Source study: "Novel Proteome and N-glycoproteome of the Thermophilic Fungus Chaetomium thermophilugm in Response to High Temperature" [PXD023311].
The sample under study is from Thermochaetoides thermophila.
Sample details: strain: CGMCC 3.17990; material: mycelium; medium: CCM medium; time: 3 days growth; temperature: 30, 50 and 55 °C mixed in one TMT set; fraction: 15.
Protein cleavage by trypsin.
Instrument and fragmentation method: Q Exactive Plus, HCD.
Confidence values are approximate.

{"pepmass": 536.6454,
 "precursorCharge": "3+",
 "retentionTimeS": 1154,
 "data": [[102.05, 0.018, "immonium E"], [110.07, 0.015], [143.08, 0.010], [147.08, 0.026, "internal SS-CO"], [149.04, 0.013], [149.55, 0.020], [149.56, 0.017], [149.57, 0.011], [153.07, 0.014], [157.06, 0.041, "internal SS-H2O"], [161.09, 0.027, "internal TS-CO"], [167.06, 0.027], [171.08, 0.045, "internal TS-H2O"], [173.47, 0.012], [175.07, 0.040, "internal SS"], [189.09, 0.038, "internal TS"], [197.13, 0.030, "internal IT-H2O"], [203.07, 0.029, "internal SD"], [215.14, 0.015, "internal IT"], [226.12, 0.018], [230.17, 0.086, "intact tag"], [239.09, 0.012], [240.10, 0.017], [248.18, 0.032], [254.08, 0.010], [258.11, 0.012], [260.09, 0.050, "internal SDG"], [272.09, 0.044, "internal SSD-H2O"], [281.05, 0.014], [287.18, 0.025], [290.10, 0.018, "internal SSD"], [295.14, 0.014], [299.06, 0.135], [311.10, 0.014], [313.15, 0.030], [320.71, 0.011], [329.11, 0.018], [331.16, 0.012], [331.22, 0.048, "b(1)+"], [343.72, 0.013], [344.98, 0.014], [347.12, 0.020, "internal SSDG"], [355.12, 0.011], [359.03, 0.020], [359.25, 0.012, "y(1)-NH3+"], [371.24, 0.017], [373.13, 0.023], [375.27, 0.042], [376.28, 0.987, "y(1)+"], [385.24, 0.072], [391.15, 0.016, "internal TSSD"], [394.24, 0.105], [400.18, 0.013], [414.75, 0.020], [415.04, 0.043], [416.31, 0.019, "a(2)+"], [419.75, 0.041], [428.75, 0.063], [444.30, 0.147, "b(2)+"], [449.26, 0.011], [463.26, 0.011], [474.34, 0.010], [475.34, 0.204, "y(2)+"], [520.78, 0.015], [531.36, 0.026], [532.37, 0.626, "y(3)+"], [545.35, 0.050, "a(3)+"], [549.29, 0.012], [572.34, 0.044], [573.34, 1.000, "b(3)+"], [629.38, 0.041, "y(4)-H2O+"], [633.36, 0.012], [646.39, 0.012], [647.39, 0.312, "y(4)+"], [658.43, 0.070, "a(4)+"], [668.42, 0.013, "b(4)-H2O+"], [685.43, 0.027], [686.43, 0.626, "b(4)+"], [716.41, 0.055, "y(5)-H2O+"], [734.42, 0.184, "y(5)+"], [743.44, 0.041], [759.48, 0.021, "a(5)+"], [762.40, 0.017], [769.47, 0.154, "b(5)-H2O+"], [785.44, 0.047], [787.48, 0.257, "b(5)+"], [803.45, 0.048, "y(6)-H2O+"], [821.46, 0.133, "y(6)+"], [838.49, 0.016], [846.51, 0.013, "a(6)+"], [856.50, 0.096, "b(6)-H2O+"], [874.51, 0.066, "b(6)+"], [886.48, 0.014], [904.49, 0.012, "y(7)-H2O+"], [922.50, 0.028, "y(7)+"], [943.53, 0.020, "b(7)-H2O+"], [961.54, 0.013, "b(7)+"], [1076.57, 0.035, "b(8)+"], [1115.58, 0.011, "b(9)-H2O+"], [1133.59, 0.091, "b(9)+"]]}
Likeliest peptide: [TMT6plex]-TIEITSSDGVK[TMT6plex]
Posterior probability: 0.99
Calculated mass: 1606.9183 Da | Precursor mass error: -2.5 ppm | Matched intensity: 82% | Protein match: Cholesterol oxidase (CTHT_0027980, G0S7F7) | Residues: 984-994 | Measured neutral mass: 1606.914 Da | Residues the ladder does not order: none